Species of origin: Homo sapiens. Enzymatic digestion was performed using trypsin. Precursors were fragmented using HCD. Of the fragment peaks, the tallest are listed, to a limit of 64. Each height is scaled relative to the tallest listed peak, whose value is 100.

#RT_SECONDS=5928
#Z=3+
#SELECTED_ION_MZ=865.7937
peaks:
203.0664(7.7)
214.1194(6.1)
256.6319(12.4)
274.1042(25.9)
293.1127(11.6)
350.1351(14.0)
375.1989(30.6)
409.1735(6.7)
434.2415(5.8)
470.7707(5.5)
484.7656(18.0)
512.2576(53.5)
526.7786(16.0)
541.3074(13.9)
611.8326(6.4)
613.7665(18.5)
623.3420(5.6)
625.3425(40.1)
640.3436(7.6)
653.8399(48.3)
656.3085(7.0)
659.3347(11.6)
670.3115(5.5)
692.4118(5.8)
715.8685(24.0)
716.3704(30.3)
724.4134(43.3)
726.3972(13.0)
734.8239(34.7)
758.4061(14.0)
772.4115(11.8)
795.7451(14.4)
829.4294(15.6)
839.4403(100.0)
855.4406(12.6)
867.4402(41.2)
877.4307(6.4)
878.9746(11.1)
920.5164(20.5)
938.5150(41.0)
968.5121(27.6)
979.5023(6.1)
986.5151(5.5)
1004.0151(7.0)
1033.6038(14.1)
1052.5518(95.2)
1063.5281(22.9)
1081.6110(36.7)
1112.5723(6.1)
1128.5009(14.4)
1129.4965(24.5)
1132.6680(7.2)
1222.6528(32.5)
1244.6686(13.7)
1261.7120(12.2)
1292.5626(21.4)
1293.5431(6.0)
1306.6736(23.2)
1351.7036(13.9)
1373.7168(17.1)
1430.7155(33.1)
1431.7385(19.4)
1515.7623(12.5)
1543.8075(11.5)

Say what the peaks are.
- 375.20: y_3
- 512.26: y_4
- 256.63: y_4 2+
- 625.34: y_5
- 724.41: y_6
- 839.44: y_7
- 938.52: y_8
- 1052.55: y_9
- 526.78: y_9 2+
- 1222.65: y_11
- 611.83: y_11 2+
- 1351.70: y_12
- 1004.02: y_17 2+
- 726.40: b_6
- 855.44: b_7
- 968.51: b_8
- 484.77: b_8 2+
- 1081.61: b_9
- 541.31: b_9 2+
- 1244.67: b_10
- 1373.72: b_11
- 1430.72: b_12
- 715.87: b_12 2+
- 1543.81: b_13
- 772.41: b_13 2+
- 829.43: b_14 2+
- 878.97: b_15 2+
- 214.12: int. NV
- 293.11: int. YE
- 350.14: int. YEG
- 716.37: b_12 2+ isotope

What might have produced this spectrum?
1) AKELFHELIYEGINVDVIHAER (very strong, 99%)

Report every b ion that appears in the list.
b6, b7, b8, b9, b10, b11, b12, b13, b14 and b15.